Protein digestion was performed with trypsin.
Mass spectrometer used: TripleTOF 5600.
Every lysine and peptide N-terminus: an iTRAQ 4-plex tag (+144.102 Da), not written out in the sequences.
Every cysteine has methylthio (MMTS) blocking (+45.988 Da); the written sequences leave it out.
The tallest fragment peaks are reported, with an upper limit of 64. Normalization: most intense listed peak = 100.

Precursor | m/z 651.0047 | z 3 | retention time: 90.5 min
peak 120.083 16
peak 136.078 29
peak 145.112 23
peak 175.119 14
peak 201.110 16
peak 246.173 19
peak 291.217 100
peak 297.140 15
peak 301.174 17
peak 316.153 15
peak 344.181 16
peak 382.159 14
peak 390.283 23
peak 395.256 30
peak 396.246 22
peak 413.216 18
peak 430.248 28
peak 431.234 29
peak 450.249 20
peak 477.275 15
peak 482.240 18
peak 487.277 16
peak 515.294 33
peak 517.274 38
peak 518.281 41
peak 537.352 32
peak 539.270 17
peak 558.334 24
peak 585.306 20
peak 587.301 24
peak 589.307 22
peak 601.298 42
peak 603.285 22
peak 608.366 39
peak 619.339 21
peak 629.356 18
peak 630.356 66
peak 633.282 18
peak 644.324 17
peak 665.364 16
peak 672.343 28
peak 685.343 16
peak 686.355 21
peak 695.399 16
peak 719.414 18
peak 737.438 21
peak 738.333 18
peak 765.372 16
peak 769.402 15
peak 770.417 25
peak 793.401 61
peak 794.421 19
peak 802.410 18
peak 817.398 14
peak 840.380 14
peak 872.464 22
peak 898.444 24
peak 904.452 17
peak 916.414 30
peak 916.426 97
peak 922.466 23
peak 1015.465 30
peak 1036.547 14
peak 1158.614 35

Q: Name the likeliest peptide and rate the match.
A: IHYAGTELEYLSPGTR
Match confidence: 0.99
Other contenders: none in contention

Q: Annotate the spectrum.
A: Y immonium 136.078, y_1 175.119, int. TEL 344.181, b_2 395.256, y_4-NH3 413.216, y_4 430.248, y_5 517.274, y_9²⁺ 518.281, b_4 629.356, y_6 630.356, b_6-H2O 769.402, b_7-H2O 898.444, y_8-H2O 904.452, y_8 922.466, b_9 1158.614

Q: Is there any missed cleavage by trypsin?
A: There are none.

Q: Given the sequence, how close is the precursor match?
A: Expected m/z 651.0062; deviation -2.4 ppm.